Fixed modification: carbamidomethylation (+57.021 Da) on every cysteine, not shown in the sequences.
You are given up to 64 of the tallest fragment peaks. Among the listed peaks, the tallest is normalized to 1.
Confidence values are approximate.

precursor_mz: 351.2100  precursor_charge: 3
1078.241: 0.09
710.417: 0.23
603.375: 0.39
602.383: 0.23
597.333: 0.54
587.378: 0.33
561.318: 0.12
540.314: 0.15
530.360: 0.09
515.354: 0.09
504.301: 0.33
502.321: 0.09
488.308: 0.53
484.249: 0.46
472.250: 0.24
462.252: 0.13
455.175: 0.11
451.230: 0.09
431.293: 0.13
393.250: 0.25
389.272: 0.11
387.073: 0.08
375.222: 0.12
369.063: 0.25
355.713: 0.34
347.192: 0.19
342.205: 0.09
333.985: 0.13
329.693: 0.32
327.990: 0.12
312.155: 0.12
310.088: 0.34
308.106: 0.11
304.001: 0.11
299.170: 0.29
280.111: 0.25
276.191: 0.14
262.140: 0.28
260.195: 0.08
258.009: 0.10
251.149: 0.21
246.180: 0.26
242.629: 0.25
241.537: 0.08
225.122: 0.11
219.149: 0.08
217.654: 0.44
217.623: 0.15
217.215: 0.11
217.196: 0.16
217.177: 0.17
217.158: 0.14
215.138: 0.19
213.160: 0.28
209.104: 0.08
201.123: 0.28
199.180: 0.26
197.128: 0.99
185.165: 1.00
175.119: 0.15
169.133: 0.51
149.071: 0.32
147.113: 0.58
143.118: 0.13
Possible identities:
- EIVLLHAEK | 99%
Modified residues: none
Error: +0.8 ppm
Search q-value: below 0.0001
Protein: Armadillo-like helical domain-containing protein 4 (ARMH4, Q2TA21)
Location: 35-43
Neutral mass: 1050.608 Da
Residues the ladder does not order: E1-V3, A7-E8
Fragment ions: 147.113 is y1; 347.192 is y3; 484.249 is y4; 242.629 is y4++; 597.333 is y5; 299.170 is y5++; 710.417 is y6; 355.713 is y6++; 342.205 is b3; 225.122 is b2-H2O; 215.138 is a2; 451.230 is int. LHAE

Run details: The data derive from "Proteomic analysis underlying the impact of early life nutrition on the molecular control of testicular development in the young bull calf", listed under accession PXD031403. The material is from Bos taurus. Testis tissue homogenized, digested with PreOmics iST kit; label-free DDA on Q Exactive HF-X with M-Class UPLC, C18 column, 85 min gradient. Experimental condition: material: testes parenchyma. The proteins were cleaved with trypsin. Fragmentation method: HCD.